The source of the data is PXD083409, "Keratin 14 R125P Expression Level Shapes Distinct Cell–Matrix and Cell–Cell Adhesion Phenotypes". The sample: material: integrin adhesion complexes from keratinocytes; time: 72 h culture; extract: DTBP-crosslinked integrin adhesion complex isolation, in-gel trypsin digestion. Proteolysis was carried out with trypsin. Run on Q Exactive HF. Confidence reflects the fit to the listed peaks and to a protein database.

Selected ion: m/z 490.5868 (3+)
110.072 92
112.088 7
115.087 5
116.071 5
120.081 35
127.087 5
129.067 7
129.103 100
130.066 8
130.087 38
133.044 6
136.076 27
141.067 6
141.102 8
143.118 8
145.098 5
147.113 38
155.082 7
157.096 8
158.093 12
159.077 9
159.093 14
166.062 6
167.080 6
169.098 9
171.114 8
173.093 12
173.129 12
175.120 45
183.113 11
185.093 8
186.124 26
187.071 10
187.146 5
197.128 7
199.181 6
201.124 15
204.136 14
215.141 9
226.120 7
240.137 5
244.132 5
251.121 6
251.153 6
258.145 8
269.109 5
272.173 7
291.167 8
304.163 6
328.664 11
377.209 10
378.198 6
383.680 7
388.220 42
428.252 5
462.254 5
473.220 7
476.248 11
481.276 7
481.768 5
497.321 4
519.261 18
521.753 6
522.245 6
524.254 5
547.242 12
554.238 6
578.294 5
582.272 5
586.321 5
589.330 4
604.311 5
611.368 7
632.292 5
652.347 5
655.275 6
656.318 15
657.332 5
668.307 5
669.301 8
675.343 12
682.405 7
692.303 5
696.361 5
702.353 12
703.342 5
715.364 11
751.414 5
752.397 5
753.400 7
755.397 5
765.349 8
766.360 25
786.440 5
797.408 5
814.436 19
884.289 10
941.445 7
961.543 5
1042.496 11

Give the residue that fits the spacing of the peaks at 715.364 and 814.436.
It works out to 99.072, which fits valine (V) (residue mass 99.068).

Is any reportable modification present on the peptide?
None to report.

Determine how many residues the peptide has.
Residues: 14.

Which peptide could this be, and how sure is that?
KGEITGEVHMPSGK
Confidence: 0.99
Other candidates: none

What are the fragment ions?
147.113,y1
204.136,y2
291.167,y3
388.220,y4
519.261,y5
656.318,y6
328.664,y6++
755.397,y7
378.198,y7++
941.445,y9
1042.496,y10
521.753,y10++
578.294,y11++
186.124,b2
428.252,b4
586.321,b6
715.364,b7
814.436,b8
476.248,b9++
129.103,y1-H2O
130.087,y1-NH3
169.098,b2-NH3
797.408,b8-NH3
786.440,a8
110.072,imm. H

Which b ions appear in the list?
b2, b4, b6, b7, b8 and b9.

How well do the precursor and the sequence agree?
Error +2.8 ppm vs. calculated m/z 490.5854.

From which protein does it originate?
Filamin-B (FLNB, O75369), residues 1757 to 1770.

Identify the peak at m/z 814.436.
The peak at m/z 814.436 is assigned to b8, which represents the first 8 residues (KGEITGEV), charge 1+.